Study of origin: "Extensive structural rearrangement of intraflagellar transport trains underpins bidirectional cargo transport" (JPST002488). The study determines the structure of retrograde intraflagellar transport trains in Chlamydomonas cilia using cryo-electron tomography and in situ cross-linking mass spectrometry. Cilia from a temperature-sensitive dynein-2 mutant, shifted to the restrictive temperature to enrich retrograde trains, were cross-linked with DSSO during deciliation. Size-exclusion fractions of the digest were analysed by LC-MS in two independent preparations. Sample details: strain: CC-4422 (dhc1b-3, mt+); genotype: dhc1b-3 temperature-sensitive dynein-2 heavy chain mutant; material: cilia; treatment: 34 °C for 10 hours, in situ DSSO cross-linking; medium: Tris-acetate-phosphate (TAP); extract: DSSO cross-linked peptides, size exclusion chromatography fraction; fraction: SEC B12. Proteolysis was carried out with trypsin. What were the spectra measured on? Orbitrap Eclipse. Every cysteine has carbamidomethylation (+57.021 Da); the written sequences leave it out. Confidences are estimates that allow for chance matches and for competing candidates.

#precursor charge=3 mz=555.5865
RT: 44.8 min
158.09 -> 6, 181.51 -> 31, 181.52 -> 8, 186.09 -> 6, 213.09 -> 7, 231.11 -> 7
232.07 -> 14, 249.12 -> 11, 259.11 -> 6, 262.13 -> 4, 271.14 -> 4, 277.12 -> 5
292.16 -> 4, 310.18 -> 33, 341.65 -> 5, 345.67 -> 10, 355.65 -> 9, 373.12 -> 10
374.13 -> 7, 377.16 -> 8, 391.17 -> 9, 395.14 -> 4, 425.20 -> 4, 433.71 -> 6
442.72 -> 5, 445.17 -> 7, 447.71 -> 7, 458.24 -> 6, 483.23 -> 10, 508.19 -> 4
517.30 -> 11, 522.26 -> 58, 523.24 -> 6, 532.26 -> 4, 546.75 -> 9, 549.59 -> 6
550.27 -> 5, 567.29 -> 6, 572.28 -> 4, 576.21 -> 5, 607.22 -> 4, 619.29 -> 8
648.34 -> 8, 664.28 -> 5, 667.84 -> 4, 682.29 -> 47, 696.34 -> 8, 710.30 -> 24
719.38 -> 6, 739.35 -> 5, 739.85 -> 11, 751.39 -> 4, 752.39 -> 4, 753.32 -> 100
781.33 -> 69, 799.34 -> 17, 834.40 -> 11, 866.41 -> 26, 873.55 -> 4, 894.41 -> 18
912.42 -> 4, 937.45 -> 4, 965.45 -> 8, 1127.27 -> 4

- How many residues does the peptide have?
  It has 13 residues.

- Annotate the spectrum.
  310.18 = y2 | 425.20 = y3 | 522.26 = y4 | 682.29 = y5 | 341.65 = y5 2+ | 753.32 = y6 | 377.16 = y6 2+ | 866.41 = y7 | 433.71 = y7 2+ | 937.45 = y8 | 277.12 = b2 | 799.34 = b6 | 912.42 = b7 | 292.16 = y2-H2O | 664.28 = y5-H2O | 259.11 = b2-H2O | 550.27 = b4-H2O | 710.30 = b5-H2O | 355.65 = b5-H2O 2+ | 781.33 = b6-H2O | 391.17 = b6-H2O 2+ | 894.41 = b7-H2O | 447.71 = b7-H2O 2+ | 965.45 = b8-H2O | 483.23 = b8-H2O 2+ | 249.12 = a2 | 213.09 = int(PD) | 232.07 = int(CA) | 373.12 = int(CPD) | 395.14 = int(YCA) | 523.24 = int(KYCA)

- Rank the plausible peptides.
  EFKYCALACPDYK
Confidence in the match: 0.99
Lower-ranked matches: none

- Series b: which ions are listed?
  b2, b6 and b7.

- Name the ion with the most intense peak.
  The peak at m/z 753.32 is assigned to y6, which represents the last 6 residues (ACPDYK), charge 1+.